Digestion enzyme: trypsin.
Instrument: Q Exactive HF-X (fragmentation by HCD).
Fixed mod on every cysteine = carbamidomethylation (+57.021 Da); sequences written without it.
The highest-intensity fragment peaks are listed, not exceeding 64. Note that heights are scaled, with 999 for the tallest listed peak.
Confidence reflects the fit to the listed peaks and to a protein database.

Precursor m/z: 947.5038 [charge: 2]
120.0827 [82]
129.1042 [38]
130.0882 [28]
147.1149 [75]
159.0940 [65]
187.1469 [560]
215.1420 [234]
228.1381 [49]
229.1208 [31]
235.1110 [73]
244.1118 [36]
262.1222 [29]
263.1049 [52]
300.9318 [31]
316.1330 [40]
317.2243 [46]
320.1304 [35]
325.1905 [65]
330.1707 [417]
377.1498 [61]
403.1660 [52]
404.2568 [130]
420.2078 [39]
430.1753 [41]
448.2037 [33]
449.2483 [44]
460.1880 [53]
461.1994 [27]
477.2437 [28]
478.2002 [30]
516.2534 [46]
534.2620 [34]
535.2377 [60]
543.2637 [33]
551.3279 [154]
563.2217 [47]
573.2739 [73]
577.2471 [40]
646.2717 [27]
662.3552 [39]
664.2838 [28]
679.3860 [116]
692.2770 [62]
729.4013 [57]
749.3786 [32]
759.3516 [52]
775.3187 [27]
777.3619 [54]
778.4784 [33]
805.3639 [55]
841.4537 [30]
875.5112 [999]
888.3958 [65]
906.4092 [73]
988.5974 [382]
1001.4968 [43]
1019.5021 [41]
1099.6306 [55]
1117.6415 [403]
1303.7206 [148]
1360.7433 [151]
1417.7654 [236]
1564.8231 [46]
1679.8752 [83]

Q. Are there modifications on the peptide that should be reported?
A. None.

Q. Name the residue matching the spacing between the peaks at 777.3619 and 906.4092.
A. The separation is 129.0473, consistent with glutamate (E) at residue mass 129.0426.

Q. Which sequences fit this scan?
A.
1) TIDFGGWELPVQFSGIK: 0.99

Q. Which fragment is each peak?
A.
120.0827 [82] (immonium F)
129.1042 [38] (y1-H2O)
130.0882 [28] (y1-NH3)
147.1149 [75] (y1)
159.0940 [65] (immonium W)
187.1469 [560] (a2)
215.1420 [234] (b2)
228.1381 [49] (int VQ)
229.1208 [31] (int ID)
235.1110 [73] (int FS)
244.1118 [36] (int GW)
262.1222 [29] (int FGG)
263.1049 [52] (int DF)
300.9318 [31] (unassigned)
316.1330 [40] (int WE)
317.2243 [46] (y3)
320.1304 [35] (int DFG)
325.1905 [65] (int PVQ)
330.1707 [417] (b3)
377.1498 [61] (int DFGG)
403.1660 [52] (unassigned)
404.2568 [130] (y4)
420.2078 [39] (unassigned)
430.1753 [41] (int GGWE)
448.2037 [33] (int FGGW)
449.2483 [44] (a4)
460.1880 [53] (unassigned)
461.1994 [27] (unassigned)
477.2437 [28] (b4)
478.2002 [30] (unassigned)
516.2534 [46] (b5-H2O)
534.2620 [34] (b5)
535.2377 [60] (unassigned)
543.2637 [33] (unassigned)
551.3279 [154] (y5)
563.2217 [47] (unassigned)
573.2739 [73] (b6-H2O)
577.2471 [40] (unassigned)
646.2717 [27] (unassigned)
662.3552 [39] (y6-NH3)
664.2838 [28] (unassigned)
679.3860 [116] (y6)
692.2770 [62] (unassigned)
729.4013 [57] (unassigned)
749.3786 [32] (unassigned)
759.3516 [52] (b7-H2O)
775.3187 [27] (unassigned)
777.3619 [54] (b7)
778.4784 [33] (unassigned)
805.3639 [55] (unassigned)
841.4537 [30] (unassigned)
875.5112 [999] (y8)
888.3958 [65] (b8-H2O)
906.4092 [73] (b8)
988.5974 [382] (y9)
1001.4968 [43] (b9-H2O)
1019.5021 [41] (b9)
1099.6306 [55] (y10-H2O)
1117.6415 [403] (y10)
1303.7206 [148] (y11)
1360.7433 [151] (y12)
1417.7654 [236] (y13)
1564.8231 [46] (y14)
1679.8752 [83] (y15)